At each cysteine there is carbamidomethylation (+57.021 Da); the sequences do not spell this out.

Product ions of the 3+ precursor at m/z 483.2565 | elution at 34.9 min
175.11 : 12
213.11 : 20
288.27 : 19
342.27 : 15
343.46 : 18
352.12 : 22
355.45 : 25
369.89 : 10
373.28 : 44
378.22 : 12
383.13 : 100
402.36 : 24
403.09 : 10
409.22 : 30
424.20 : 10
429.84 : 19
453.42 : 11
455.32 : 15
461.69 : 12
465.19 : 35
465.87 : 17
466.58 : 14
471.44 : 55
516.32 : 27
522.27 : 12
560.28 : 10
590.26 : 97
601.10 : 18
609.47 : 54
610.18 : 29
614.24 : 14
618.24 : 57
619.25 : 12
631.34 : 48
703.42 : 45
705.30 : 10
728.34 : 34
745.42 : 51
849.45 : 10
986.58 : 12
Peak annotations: 175.11 -> y_1 +R; 288.27 -> y_2 +L; 402.36 -> y_3 +N; 516.32 -> y_4 +N; 631.34 -> y_5 +D; 745.42 -> y_6 +N; 373.28 -> y_6++; 429.84 -> y_7++ +L; 618.24 -> y_10++ +VDY; 213.11 -> b_2 +VL; 590.26 -> b_5 +VDY; 703.42 -> b_6 +L; 352.12 -> b_6++; 614.24 -> y_5-NH3; 609.47 -> y_10-H2O++; 343.46 -> b_6-H2O++; 409.22 -> b_4-H2O or b_7++
Suggested sequence: VLVDYLNDNNLR
Confidence in the match: high, 99%
Error: +0.7 ppm
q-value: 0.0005
Measured neutral mass: 1446.748 Da

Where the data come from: Species in the dataset: Acetobacterium wieringae and Anaerotignum neopropionicum DSM 3847. Cell pellets lysed in SDS buffer with sonication; 60 µg protein run shortly on SDS-PAGE, lane cut into four slices, reduced, alkylated, in-gel trypsin digested, C18 cleanup; nanoLC C18 reversed phase, LTQ-Orbitrap XL positive mode, data-dependent CID MS/MS, label-free quantitation. Experimental condition: strain: Acetobacterium wieringae strain JM + Anaerotignum neopropionicum DSM 3847; material: cell pellet; treatment: carbon monoxide with 20 mM acetate; medium: basal medium with 1 mM formate, 0.1 g/L yeast extract, 20 mM acetate, CO/N2/CO2 (50:30:20) headspace; time: day 15; extract: SDS lysate, in-gel trypsin digest; fraction: gel slice 3. Proteolytic enzyme: trypsin. Fragmentation: CID. Fragment masses are of low resolution, good to about 0.5 m/z.